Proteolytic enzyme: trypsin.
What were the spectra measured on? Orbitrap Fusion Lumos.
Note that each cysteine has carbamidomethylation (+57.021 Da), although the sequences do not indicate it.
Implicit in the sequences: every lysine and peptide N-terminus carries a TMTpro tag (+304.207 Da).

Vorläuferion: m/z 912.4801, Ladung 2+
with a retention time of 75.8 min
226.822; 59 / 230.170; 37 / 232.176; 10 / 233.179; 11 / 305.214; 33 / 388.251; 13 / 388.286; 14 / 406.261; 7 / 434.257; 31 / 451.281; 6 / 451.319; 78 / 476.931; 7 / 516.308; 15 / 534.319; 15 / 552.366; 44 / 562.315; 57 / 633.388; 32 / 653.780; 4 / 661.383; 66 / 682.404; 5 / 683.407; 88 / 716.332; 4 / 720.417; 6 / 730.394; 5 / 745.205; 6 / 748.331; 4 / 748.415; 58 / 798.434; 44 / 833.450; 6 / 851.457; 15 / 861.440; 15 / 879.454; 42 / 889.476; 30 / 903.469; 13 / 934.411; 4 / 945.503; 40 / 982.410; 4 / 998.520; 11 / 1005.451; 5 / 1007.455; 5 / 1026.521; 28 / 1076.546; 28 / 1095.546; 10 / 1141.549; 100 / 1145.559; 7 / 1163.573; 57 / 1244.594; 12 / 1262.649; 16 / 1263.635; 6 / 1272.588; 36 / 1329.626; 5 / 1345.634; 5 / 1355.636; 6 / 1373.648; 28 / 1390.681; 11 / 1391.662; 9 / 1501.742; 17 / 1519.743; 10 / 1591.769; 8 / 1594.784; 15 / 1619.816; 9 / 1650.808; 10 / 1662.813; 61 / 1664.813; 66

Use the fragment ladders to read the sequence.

The precursor's neutral mass is 1822.946 Da, given m/z 912.4801 and charge 2+.

y series, C-terminal residue first, counted from water plus a proton (19.018):
y1 451.319: +432.301 = K(+304.21)
y2 552.366: +101.047 = T
y3 683.407: +131.041 = M
y4 798.434: +115.027 = D
y5 945.503: +147.069 = F
y6 1076.546: +131.043 = M
y7 1163.573: +87.027 = S
y8 1262.649: +99.076 = V
Delta (MH+ - last y): 561.30 = possibly A + W, or C(+57.02) + P, or E + Q, after taking off the terminal +304.21 (order not shown)

b series from the N-terminal end, starting value H+ (1.007):
b1 434.257: +433.250 = tentatively E, after taking off the terminal +304.21
b2 562.315: +128.058 = Q
b3 661.383: +99.068 = V
b4 748.415: +87.032 = S
b5 879.454: +131.039 = M
b6 1026.521: +147.067 = F
b7 1141.549: +115.028 = D
b8 1272.588: +131.039 = M
b9 1373.648: +101.060 = T
From the final b ion to the full peptide (MH+, water subtracted): 432.29 = K(+304.21)

These steps get as far as <433.250>QVSMFDMTK, leaving the gaps open.

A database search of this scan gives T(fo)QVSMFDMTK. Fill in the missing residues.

433.250 = (tmtpro)-T(fo) (calculated 433.250)
Calculated mass 1822.945 Da; observed 1822.946 Da.

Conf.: high, 85%
Peak assignments: {"y1": 451.32, "y2": 552.37, "y3": 683.41, "y4": 798.43, "y5": 945.50, "y6": 1076.55, "y7": 1163.57, "y8": 1262.65, "b1": 434.26, "b2": 562.32, "b3": 661.38, "b4": 748.42, "b5": 879.45, "b6": 1026.52, "b7": 1141.55, "b8": 1272.59, "b9": 1373.65, "y7-H2O": 1145.56, "b5-H2O": 861.44, "b9-H2O": 1355.64, "a1": 406.26, "a2": 534.32, "a3": 633.39, "a4": 720.42, "a5": 851.46, "a8": 1244.59, "a9": 1345.63, "precursor-H2O^2": 903.47, "cleaved tag": 305.21}